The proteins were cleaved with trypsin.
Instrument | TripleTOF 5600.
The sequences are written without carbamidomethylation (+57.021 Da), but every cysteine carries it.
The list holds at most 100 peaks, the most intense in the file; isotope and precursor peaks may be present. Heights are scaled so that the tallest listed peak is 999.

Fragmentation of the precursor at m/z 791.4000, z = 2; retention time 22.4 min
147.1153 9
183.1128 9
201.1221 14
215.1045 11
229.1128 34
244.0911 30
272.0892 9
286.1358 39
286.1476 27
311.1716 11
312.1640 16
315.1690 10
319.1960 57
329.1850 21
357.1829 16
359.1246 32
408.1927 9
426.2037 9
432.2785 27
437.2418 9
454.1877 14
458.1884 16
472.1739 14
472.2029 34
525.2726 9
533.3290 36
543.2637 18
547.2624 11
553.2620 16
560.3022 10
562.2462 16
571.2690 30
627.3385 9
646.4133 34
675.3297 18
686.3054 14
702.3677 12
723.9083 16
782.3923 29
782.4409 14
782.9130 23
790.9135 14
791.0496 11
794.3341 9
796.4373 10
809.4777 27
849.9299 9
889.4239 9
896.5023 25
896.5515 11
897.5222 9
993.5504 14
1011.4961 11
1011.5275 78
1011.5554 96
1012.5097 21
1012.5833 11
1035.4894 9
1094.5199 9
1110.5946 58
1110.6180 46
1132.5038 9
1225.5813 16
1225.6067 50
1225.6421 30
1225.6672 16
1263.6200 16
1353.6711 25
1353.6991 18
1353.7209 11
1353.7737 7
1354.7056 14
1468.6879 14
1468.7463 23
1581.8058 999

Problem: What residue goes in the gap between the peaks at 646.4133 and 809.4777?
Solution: Gap: 163.0644 | Match: tyrosine (Y) | Residue mass: 163.0633

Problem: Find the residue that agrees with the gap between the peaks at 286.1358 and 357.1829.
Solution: The spacing comes out at 71.0471. That corresponds to alanine (A), residue mass 71.0371.

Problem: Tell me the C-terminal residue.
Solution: K (lysine).

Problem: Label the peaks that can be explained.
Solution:
- 147.1153: y(1)
- 319.1960: y(3)
- 432.2785: y(4)
- 533.3290: y(5)
- 646.4133: y(6)
- 809.4777: y(7)
- 896.5023: y(8)
- 1011.5275: y(9)
- 1110.5946: y(10)
- 1225.6421: y(11)
- 1353.6991: y(13)
- 1468.6879: y(14)
- 286.1358: b(3)
- 357.1829: b(4)
- 472.2029: b(5)
- 571.2690: b(6)
- 686.3054: b(7)
- 1263.6200: b(12)
- 454.1877: b(5)-H2O
- 553.2620: b(6)-H2O
- 1132.5038: b(11)-H2O
- 201.1221: a(2)
- 782.3923: precursor-H2O^2+
- 1581.8058: precursor
- 244.0911: int. DGA
- 1354.7056: y(13) iso1

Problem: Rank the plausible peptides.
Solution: LDGADVDSYLTITAK - 0.99

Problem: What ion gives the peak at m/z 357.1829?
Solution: The peak at m/z 357.1829 comes from b(4), that is, the first 4 residues (LDGA), charge 1+.

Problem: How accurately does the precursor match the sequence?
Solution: Computed m/z 791.4040, giving -5.0 ppm error.